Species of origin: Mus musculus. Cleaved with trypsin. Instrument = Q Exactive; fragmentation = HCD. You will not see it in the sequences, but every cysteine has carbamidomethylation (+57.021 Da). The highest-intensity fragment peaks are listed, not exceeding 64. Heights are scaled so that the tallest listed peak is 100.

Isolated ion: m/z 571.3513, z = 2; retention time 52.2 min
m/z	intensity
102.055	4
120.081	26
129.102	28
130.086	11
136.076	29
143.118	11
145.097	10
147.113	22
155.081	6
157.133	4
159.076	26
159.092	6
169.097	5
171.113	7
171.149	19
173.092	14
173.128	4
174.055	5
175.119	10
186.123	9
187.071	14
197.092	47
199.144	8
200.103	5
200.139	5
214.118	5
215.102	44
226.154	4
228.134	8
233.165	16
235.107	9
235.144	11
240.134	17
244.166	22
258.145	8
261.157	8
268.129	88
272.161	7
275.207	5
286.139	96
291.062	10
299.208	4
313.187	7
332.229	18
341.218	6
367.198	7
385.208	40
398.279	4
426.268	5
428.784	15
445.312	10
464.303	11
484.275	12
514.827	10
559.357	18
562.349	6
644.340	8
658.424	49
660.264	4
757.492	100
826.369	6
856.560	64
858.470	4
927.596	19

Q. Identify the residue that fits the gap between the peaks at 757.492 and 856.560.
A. The interval measures 99.068 and matches valine (V), residue mass 99.068.

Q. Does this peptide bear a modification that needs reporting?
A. Yes. The peptide carries the following: acetylation on the N-terminus.

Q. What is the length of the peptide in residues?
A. It has 11 residues.

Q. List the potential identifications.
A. [Acetyl]-ATAVVVNIGKK
Confidence in the match: almost certain, 99%
Alternatives: n/a

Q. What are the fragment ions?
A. 129.102: y(1)-18; 130.086: y(1)-17; 143.118: int(AV-28); 145.097: int(TA-28); 147.113: y(1); 155.081: int(TA-18); 171.113: int(AV); 171.149: int(VV-28); 173.092: int(TA); 186.123: int(GK); 197.092: b(2)-18; 199.144: int(VV); 200.139: int(NI-28); 214.118: int(VN); 215.102: b(2); 228.134: int(NI); 258.145: a(3); 268.129: b(3)-18; 272.161: int(TAV); 275.207: y(2); 286.139: b(3); 299.208: int(IGK); 313.187: int(VVN); 332.229: y(3); 367.198: b(4)-18; 385.208: b(4); 426.268: int(VVNI); 428.784: y(8)(2+); 445.312: y(4); 464.303: y(9)(2+); 484.275: b(5); 514.827: y(10)(2+); 559.357: y(5); 562.349: p-18(2+); 658.424: y(6); 757.492: y(7); 856.560: y(8); 927.596: y(9)

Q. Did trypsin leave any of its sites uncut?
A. Number missed: 1, directly after K10.

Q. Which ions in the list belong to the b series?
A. b2, b3, b4 and b5.

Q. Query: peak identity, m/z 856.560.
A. The peak at m/z 856.560 belongs to y(8), i.e. the last 8 residues (VVVNIGKK), charge 1+.